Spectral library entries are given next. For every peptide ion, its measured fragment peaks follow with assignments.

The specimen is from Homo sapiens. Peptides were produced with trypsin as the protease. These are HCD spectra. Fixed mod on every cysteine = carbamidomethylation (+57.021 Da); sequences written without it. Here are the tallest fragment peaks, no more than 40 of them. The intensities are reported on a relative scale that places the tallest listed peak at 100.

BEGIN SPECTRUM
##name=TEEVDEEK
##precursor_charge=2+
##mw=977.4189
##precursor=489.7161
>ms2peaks
[70.066,15]
[72.082,9] <immonium V>
[74.061,33] <a1>
[84.045,16] <immonium E-H2O>
[84.082,18] <immonium K-NH3>
[86.097,15]
[101.072,12]
[102.056,18] <immonium E>
[110.072,13]
[129.103,28] <y1-H2O>
[130.087,13] <y1-NH3>
[140.071,17]
[147.113,30] <y1>
[159.077,6]
[168.066,17]
[175.119,25]
[185.092,17]
[201.124,6] <int EV-CO>
[203.103,100] <a2>
[213.087,9] <b2-H2O>
[217.082,12] <int DE-CO>
[229.119,9] <int EV>
[231.098,51] <b2>
[245.078,11] <int DE>
[258.145,14] <y2-H2O>
[260.198,11]
[261.201,11]
[276.156,20] <y2>
[360.141,9] <b3>
[361.184,16]
[374.121,6] <int DEE>
[387.189,11] <y3-H2O>
[405.200,8] <y3>
[471.303,16]
[472.213,18]
[473.192,9] <int EEVD>
[520.227,20] <y4>
[619.295,17] <y5>
[730.327,10] <y6-H2O>
[748.337,36] <y6>
END SPECTRUM
Certainty: confident

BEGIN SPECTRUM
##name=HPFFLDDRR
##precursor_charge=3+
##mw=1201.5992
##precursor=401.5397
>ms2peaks
[84.045,6]
[84.082,14]
[86.097,60] <immonium L/I>
[102.056,5]
[110.072,100] <immonium H>
[112.088,7] <immonium R-NH3>
[120.081,14] <immonium F>
[129.103,14]
[130.087,7]
[141.103,10]
[143.118,56]
[147.113,12]
[166.114,15] <y2^2>
[171.113,11]
[175.120,47] <y1>
[183.113,11]
[197.129,5]
[201.124,8]
[217.134,16] <int PF-CO>
[223.628,44] <y3^2>
[227.103,5]
[235.120,9] <b2>
[245.130,11] <int PF>
[272.176,5]
[288.204,6]
[318.149,5]
[331.221,8] <y2>
[364.178,10] <b3-H2O>
[373.209,29]
[392.198,5] <int PFF>
[411.218,8] <y6^2>
[458.311,5]
[484.753,11] <y7^2>
[486.295,8]
[504.243,13]
[533.279,23] <y8^2>
[569.332,7]
[573.337,9]
[633.329,23]
[690.322,9]
END SPECTRUM
Certainty: confident

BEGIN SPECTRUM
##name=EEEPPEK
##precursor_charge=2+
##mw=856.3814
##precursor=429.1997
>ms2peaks
[70.066,51] <immonium P>
[72.082,8]
[84.045,63] <immonium E-H2O>
[84.082,48] <immonium K-NH3>
[86.097,12]
[91.058,8]
[102.056,100] <a1>
[110.072,12]
[129.066,9]
[129.103,37] <y1-H2O>
[130.050,8]
[130.087,17] <y1-NH3>
[147.113,37] <y1>
[167.056,8]
[167.082,13]
[175.119,12]
[181.098,9]
[195.077,45]
[199.108,9] <int EP-CO>
[209.092,11] <int EP-H2O>
[213.088,50]
[226.156,8]
[227.103,22] <int EP>
[227.159,8]
[231.098,15] <a2>
[235.635,9] <y4^2>
[241.083,59] <b2-H2O>
[244.166,67]
[245.169,72]
[258.145,13] <y2-H2O>
[274.188,18]
[276.157,10] <y2>
[324.156,7] <int EPP>
[342.167,24]
[352.116,7]
[359.029,37]
[373.209,59] <y3>
[452.251,7] <y4-H2O>
[470.262,96] <y4>
[581.295,14] <y5-H2O>
END SPECTRUM
Certainty: confident